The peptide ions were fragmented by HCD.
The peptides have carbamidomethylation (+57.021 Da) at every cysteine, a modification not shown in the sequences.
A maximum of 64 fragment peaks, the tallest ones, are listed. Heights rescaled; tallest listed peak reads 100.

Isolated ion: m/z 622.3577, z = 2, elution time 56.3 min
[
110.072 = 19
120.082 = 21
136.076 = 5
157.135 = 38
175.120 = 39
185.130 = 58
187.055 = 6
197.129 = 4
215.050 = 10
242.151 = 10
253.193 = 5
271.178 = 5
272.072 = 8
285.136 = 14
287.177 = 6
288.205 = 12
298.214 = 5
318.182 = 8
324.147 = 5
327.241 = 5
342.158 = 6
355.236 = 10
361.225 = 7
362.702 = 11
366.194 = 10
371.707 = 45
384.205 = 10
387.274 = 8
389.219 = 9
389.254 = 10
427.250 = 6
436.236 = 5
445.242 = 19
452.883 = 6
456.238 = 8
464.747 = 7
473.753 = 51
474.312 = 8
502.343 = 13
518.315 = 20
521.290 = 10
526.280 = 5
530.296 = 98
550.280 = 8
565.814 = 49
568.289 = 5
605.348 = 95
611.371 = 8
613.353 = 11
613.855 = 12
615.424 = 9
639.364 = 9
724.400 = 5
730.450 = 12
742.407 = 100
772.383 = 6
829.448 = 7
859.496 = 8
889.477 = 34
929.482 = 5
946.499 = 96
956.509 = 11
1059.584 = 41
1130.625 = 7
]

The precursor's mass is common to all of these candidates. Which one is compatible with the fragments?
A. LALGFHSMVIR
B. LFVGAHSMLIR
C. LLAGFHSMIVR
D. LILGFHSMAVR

The answer is A. A count of matched b and y ions gives 20 for A, 5 for B, 15 for C and 3 for D.

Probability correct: 0.99
Peak labels:
  110.072 Imm-H
  120.082 Imm-F
  157.135 a2
  175.120 y1
  185.130 b2
  242.151 int(ALG)
  271.178 y2-NH3
  285.136 int(FH)
  288.205 y2
  298.214 b3
  318.182 int(LGF)
  327.241 a4
  342.158 int(GFH)
  355.236 b4
  362.702 y6-H2O(2+)
  371.707 y6(2+)
  387.274 y3
  389.219 int(ALGF)
  436.236 y7-H2O(2+)
  445.242 y7(2+)
  464.747 y8-H2O(2+)
  473.753 y8(2+)
  518.315 y4
  521.290 y9-H2O(2+)
  530.296 y9(2+)
  565.814 y10(2+)
  605.348 y5
  611.371 a6
  613.353 parent-H2O(2+)
  613.855 parent-H2O(2+) M+1
  639.364 b6
  724.400 y6-H2O
  742.407 y6
  889.477 y7
  946.499 y8
  956.509 b9
  1059.584 y9
  1130.625 y10